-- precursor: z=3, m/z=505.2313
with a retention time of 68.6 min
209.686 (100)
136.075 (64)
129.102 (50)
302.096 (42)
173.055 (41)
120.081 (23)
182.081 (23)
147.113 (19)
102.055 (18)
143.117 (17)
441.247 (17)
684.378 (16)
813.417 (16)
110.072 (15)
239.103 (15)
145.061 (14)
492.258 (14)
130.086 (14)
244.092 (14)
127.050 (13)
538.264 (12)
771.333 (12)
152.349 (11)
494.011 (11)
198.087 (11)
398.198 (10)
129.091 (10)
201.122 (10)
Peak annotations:
102.055,immonium E
120.081,immonium F
129.102,y1-H2O+
130.086,y1-NH3+
145.061,a2+
147.113,y1+
173.055,b2+
398.198,y6-H2O++
441.247,y3+
492.258,y8++
538.264,int. DKFF
684.378,y5+
813.417,y6+
Likeliest peptide: DGDNEGIEDKFFK (99%)
PTMs: none; Chemical formula: C66H96N16O25; Calculated mass: 1512.6733 Da; Precursor error: -0.8 ppm; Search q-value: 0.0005; Neutral mass: 1512.672 Da

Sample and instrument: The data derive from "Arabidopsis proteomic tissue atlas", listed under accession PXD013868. The specimen is from Arabidopsis thaliana. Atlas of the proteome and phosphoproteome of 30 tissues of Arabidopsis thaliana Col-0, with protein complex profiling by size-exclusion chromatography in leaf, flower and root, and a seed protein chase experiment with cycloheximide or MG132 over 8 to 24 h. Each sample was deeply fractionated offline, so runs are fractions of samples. Sample conditions: strain: Columbia-0; genotype: wild type. enzyme=trypsin. Instrument: Q Exactive HF (fragmentation by HCD).